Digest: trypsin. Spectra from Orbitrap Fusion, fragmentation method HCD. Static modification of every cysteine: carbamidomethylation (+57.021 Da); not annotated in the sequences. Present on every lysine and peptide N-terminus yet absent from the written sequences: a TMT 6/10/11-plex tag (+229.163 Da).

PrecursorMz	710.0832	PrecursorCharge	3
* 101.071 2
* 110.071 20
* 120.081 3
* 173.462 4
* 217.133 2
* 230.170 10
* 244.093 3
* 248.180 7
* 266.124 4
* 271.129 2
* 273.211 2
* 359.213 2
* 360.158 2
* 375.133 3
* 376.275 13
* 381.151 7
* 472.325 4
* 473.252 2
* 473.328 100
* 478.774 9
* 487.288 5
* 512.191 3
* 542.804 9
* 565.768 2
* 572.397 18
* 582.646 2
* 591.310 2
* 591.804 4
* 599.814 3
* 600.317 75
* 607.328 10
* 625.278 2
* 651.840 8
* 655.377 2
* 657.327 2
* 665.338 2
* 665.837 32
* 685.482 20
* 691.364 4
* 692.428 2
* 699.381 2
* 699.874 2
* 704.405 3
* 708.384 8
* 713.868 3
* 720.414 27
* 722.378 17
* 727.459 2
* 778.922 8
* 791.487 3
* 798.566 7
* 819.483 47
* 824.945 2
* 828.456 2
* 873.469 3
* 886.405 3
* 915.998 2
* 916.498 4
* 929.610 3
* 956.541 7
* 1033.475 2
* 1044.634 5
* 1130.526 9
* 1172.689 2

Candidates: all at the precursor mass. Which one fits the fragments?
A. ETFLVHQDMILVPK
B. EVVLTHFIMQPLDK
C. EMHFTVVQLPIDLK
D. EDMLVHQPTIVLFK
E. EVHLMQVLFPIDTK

Candidate A, ETFLVHQDMILVPK. In terms of matched b and y ions, the counts are 21 for A, 3 for B, 2 for C, 2 for D and 2 for E.

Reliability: 0.99
Interpreted peaks: 473.328: y2, 600.317: b8^2, 819.483: b5, 665.837: b9^2, 720.414: b4, 110.071: H immonium, 685.482: y4, 572.397: y3, 722.378: b10^2, 376.275: y1, 230.170: cleaved tag, 607.328: b3, 542.804: b7^2, 478.774: b6^2, 778.922: b11^2, 798.566: y5, 956.541: b6, 381.151: internal-HQD, 1044.634: y7, 591.804: b8-17^2, 266.124: internal-HQ, 929.610: y6, 704.405: parent-17^3, 375.133: internal-QDM, 120.081: F immonium, 791.487: a5, 713.868: b10-17^2, 244.093: internal-QD, 512.191: internal-HQDM, 657.327: b9-17^2, 591.310: b8-18^2, 360.158: internal-DMI, 359.213: b1, 655.377: y9^2, 1172.689: y8, 101.071: Q immonium, 828.456: b12^2